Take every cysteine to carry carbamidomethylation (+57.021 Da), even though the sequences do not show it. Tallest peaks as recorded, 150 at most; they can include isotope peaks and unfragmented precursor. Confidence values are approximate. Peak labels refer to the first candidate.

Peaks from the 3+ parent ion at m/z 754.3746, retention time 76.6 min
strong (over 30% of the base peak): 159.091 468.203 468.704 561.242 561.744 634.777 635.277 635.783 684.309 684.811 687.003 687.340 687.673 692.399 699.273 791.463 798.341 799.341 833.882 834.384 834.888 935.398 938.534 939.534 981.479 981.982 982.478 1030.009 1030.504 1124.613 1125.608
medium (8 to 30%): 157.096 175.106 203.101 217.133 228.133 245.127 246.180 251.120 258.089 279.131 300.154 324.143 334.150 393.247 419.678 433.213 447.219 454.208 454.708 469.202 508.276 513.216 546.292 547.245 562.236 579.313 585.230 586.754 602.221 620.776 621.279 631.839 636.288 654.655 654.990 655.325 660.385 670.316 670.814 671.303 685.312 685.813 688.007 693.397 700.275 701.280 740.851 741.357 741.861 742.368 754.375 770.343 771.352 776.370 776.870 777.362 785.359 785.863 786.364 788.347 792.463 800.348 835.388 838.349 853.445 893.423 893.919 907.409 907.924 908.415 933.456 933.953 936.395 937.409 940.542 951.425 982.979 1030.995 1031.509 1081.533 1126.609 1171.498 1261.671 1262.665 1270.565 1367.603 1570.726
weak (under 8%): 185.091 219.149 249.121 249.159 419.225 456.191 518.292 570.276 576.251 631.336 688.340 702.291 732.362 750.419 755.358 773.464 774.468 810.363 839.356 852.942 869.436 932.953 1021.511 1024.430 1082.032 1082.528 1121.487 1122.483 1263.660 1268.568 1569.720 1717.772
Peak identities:
m/z 246.180: y2
m/z 393.247: y3
m/z 508.276: y4
m/z 579.313: y5
m/z 692.399: y6
m/z 791.463: y7
m/z 938.534: y8
m/z 1124.613: y9
m/z 1261.671: y10
m/z 631.336: y10^2
m/z 852.942: y14^2
m/z 932.953: y15^2
m/z 981.479: y16^2
m/z 654.655: y16^3
m/z 1030.009: y17^2
m/z 687.003: y17^3
m/z 203.101: b2
m/z 300.154: b3
m/z 1569.720: b13
m/z 785.359: b13^2
m/z 185.091: b2-18
m/z 175.106: a2
m/z 754.375: precursor^3
m/z 447.219: internal-LADF
m/z 456.191: internal-TPPC
m/z 585.230: internal-PPCTE
m/z 602.221: internal-PCTEN
m/z 699.273: internal-PPCTEN
m/z 159.091: imm. W
m/z 631.839: y10^2 isotope
m/z 654.990: y16^3 isotope
m/z 655.325: y16^3 2nd isotope
m/z 687.340: y17^3 isotope
m/z 687.673: y17^3 2nd isotope
m/z 688.007: y17^3 3rd isotope
m/z 693.397: y6 isotope
m/z 700.275: internal-PPCTEN isotope
m/z 785.863: b13^2 isotope
m/z 786.364: b13^2 2nd isotope
m/z 792.463: y7 isotope
m/z 853.445: y14^2 isotope
m/z 933.456: y15^2 isotope
m/z 933.953: y15^2 2nd isotope
m/z 939.534: y8 isotope
m/z 940.542: y8 2nd isotope
m/z 981.982: y16^2 isotope
m/z 982.478: y16^2 2nd isotope
m/z 982.979: y16^2 3rd isotope
m/z 1030.504: y17^2 isotope
m/z 1125.608: y9 isotope
m/z 1126.609: y9 2nd isotope
m/z 1262.665: y10 isotope
m/z 1263.660: y10 2nd isotope
m/z 1570.726: b13 isotope
What it could be:
1. TTPPCTENVHWFVLADFVK 99%
Modified residues: only the fixed ones | Calculated monoisotopic mass: 2260.0987 Da | Mass error: +1.5 ppm | Matched intensity: 41% | Source protein: Carbonic anhydrase 6 (CA6, P23280) | Organism: Homo sapiens | Specificity: one end was not made by the enzyme | Order not shown by the fragments: T6-V9, V18-K19

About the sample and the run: Sample from Homo sapiens. Experimental condition: material: saliva. Digestion was done with trypsin. Peptides were fragmented with HCD and the spectra were recorded on Q Exactive.